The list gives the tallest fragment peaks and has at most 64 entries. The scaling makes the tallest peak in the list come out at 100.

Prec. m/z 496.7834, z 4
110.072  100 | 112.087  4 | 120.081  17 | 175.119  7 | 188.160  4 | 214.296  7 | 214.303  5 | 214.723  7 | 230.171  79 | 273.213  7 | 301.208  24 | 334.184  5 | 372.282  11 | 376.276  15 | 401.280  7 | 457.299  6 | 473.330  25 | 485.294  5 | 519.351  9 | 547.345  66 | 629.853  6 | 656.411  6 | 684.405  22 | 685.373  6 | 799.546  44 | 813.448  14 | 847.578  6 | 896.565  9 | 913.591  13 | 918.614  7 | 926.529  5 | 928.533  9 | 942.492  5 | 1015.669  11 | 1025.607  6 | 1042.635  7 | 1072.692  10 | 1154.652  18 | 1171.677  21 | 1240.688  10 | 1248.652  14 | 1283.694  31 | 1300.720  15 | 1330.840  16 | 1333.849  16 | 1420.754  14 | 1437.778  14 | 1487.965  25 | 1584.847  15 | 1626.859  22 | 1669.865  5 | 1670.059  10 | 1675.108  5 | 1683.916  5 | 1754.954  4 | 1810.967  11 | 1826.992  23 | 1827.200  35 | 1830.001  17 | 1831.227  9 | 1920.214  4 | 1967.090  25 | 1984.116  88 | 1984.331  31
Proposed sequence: [TMT6plex]-AVFHEEEQRRPK[TMT6plex]
Est. probability: 99%
Precursor error: -0.6 ppm | Matched intensity: 60% | Cleavages seen: 9 of 11 | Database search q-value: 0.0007 | Organism: Homo sapiens | Neutral mass: 1983.104 Da | Residues whose order the peaks leave open: Q8-R10
Peak identities: imm. H (110.072) | imm. R-NH3 (112.087) | imm. F (120.081) | cleaved tag (230.171) | a1 (273.213) | b1 (301.208) | a2 (372.282) | y1 (376.276) | y5(2+) (457.299) | y2 (473.330) | a3 (519.351) | b3 (547.345) | a4 (656.411) | b4 (684.405) | b5 (813.448) | y5-NH3 (896.565) | y5 (913.591) | b6 (942.492) | y6-NH3 (1025.607) | y6 (1042.635) | y7-NH3 (1154.652) | y7 (1171.677) | y8-NH3 (1283.694) | y8 (1300.720) | y9-NH3 (1420.754) | y9 (1437.778) | y10 (1584.847) | y11 (1683.916) | p (1984.116)

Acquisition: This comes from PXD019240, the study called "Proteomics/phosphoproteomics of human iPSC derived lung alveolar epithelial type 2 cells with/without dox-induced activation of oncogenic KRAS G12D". The specimen is from Homo sapiens. Recorded for this sample: strain: iPSC line with NKX2-1 GFP and SFTPC tdTomato reporters; material: iPSC-derived alveolar epithelial type 2 cells; genotype: doxycycline-inducible KRAS G12D in AAVS1; extract: whole proteome; tmt mix: doxycycline vs vehicle. The peptides come from proteins digested with trypsin. Instrument of acquisition: Q Exactive HF-X. Where isotope peaks gave a fragment's charge, it was converted to its singly charged m/z.